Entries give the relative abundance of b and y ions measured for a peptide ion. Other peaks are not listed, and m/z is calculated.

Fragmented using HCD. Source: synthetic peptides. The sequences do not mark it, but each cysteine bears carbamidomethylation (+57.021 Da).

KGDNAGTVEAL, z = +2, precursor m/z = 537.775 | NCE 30
132.102 69 y1
203.139 59 y2
301.151 1 b3
322.654 5 b7²⁺
332.182 5 y3
372.188 6 b8²⁺
415.194 2 b4
436.709 15 b9²⁺
472.228 2 b10²⁺
486.231 6 b5
543.252 5 b6
644.300 33 b7
743.368 57 b8
872.411 100 b9
943.448 44 b10

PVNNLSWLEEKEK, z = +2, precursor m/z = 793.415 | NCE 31
147.113 33 y1
197.128 50 b2
311.171 33 b3
404.250 17 y3
425.214 33 b4
533.293 33 y4
538.298 33 b5
662.336 17 y5
695.354 50 y11²⁺
720.362 17 b12²⁺
775.420 67 y6
961.499 33 y7
1048.531 100 y8
1161.615 17 y9
1275.658 33 y10
1389.701 50 y11

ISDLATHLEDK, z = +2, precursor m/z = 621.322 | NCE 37
147.113 28 y1
201.123 62 b2
262.140 50 y2
316.150 100 b3
321.166 4 y5²⁺
371.690 6 y6²⁺
391.182 22 y3
407.209 10 y7²⁺
429.234 3 b4
463.751 12 y8²⁺
500.271 2 b5
504.266 57 y4
521.264 9 y9²⁺
564.780 18 y10²⁺
601.319 4 b6
641.325 73 y5
738.378 29 b7
742.373 74 y6
813.410 77 y7
851.462 3 b8
926.494 31 y8
980.505 3 b9
1041.521 35 y9
1095.532 2 b10
1128.553 60 y10

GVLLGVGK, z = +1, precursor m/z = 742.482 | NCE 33
147.113 16 y1
157.097 14 b2
204.134 65 y2
270.181 98 b3
303.203 44 y3
360.224 100 y4
383.265 10 b4
440.287 55 b5
473.308 62 y5
539.355 13 b6
586.392 29 y6
596.377 6 b7

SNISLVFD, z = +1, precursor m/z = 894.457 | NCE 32
202.082 100 b2
281.113 33 y2
315.166 65 b3
402.198 48 b4
515.282 29 b5
614.351 17 b6

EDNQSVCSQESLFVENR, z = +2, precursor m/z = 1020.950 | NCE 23
175.119 10 y1
289.162 36 y2
359.120 2 b3
418.204 100 y3
487.178 17 b4
517.273 74 y4
574.210 16 b5
664.341 83 y5
673.279 28 b6
777.425 17 y6
833.309 10 b7
841.894 7 y14²⁺
864.457 34 y7
898.915 10 y15²⁺
920.341 3 b8
993.500 29 y8
1048.400 7 b9
1121.559 14 y9
1177.443 9 b10
1208.591 31 y10
1264.475 5 b11
1368.621 65 y11
1377.559 8 b12
1467.690 9 y12
1524.627 7 b13
1554.722 11 y13
1623.696 3 b14

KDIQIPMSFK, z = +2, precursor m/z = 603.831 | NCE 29
147.113 24 y1
244.129 17 b2
294.181 13 y2
357.213 14 b3
381.213 17 y3
485.272 7 b4
512.254 2 y4
598.356 25 b5
609.307 100 y5
722.391 24 y6
826.449 3 b7
850.449 18 y7
913.481 8 b8
963.533 26 y8
1060.550 9 b9
1078.560 40 y9

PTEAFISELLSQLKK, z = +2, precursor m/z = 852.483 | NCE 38
147.113 14 y1
199.108 55 b2
275.208 29 y2
328.150 66 b3
388.292 20 y3
399.187 100 b4
516.350 15 y4
546.256 35 b5
603.382 51 y5
659.340 12 b6
716.466 23 y6
829.551 20 y7
875.415 6 b8
958.593 12 y8
988.499 6 b9
1045.625 72 y9
1158.709 37 y10
1305.778 23 y11
1376.815 14 y12
1505.857 7 y13
1606.905 5 y14

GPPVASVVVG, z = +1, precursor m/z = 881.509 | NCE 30
155.081 21 b2
252.134 32 b3
351.203 57 b4
422.240 100 b5
509.272 34 b6
608.340 63 b7
707.409 71 b8
806.477 25 b9